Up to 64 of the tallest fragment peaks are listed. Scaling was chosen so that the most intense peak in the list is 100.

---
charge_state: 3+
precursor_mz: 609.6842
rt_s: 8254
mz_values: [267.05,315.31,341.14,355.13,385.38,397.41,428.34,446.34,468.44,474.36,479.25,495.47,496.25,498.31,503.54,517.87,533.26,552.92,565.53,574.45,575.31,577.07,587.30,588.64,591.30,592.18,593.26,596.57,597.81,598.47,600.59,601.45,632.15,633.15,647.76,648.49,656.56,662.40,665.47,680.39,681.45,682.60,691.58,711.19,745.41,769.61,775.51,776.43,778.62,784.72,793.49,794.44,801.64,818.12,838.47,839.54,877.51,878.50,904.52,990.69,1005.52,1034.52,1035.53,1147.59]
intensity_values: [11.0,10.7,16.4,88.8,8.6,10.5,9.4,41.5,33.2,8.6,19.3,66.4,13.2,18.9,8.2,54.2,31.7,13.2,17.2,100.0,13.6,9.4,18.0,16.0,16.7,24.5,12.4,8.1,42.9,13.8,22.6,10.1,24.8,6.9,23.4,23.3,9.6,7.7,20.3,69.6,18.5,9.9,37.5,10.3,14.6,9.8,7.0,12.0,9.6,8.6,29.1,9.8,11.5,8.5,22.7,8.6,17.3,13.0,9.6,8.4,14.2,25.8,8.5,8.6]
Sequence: [Carbamidomethyl]-LTILPQDPVLFSGTLR [more likely than not, 75%] / another sequence or form [less likely, 25%]
Ions assigned: 574.45 is b10²⁺; 680.39 is y6; 495.47 is y9²⁺; 517.87 is b9²⁺; 446.34 is y4; 691.58 is b12²⁺; 468.44 is b8²⁺; 533.26 is y5; 793.49 is y7; 1034.52 is b9; 838.47 is b7; 665.47 is y12²⁺; 498.31 is b4; 681.45 is y6+i; 565.53 is b10-H2O²⁺; 552.92 is y10²⁺; 776.43 is y7-NH3; 397.41 is y7²⁺; 794.44 is y7+i; 778.62 is y14²⁺; 839.54 is b7+i; 385.38 is b3; 1147.59 is b10; 1035.53 is b9+i; 818.12 is b15-H2O²⁺; 662.40 is y6-H2O; 775.51 is y7-H2O

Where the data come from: The sample under study is from Magallana gigas. Gill mitochondria isolated; total proteins separated by 1D PAGE and in-gel trypsin digested (LTQ Orbitrap Classic), or phosphoproteins enriched with Pro-Q Diamond, short 1D PAGE cleanup, in-gel digestion, StageTips; C18 nanoLC, data-dependent CID MS/MS on LTQ Orbitrap Velos. Sample conditions: material: gill mitochondria; extract: phosphoprotein-enriched mitochondrial proteins. Proteins were proteolysed with trypsin. MS2 fragmentation method: CID. Expect fragment mass errors of up to 0.5 m/z.